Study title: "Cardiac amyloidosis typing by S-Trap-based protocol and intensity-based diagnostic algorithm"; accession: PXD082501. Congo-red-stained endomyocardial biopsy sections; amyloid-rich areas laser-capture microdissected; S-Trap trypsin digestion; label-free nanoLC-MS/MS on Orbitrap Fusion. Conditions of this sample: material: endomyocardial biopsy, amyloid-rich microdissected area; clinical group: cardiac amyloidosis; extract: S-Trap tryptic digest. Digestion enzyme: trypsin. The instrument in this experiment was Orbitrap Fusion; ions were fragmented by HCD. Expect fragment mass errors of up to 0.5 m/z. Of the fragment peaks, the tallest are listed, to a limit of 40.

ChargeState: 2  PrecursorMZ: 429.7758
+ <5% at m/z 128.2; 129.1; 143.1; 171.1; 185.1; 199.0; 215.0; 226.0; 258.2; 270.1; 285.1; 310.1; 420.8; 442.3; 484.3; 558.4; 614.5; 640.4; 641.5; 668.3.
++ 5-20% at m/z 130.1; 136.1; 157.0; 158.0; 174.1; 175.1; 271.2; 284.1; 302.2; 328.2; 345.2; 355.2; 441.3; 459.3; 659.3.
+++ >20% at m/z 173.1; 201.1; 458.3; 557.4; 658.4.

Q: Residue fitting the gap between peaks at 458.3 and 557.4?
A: That is a gap of 99.1, so it matches valine (V) (residue mass 99.1).

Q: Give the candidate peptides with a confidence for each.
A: SLTVLGLR (confidence 0.99)

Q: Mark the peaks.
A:
157.0 y1-H2O
158.0 y1-NH3
173.1 a2
175.1 y1
201.1 b2
270.1 y2-H2O
271.2 y2-NH3
284.1 b3-H2O
302.2 b3
328.2 y3-NH3
345.2 y3
420.8 precursor-H2O(2+)
441.3 y4-NH3
458.3 y4
459.3 y4 13C
557.4 y5
558.4 y5 13C
640.4 y6-H2O
658.4 y6
659.3 y6 13C

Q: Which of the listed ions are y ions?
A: y1, y3, y4, y5 and y6.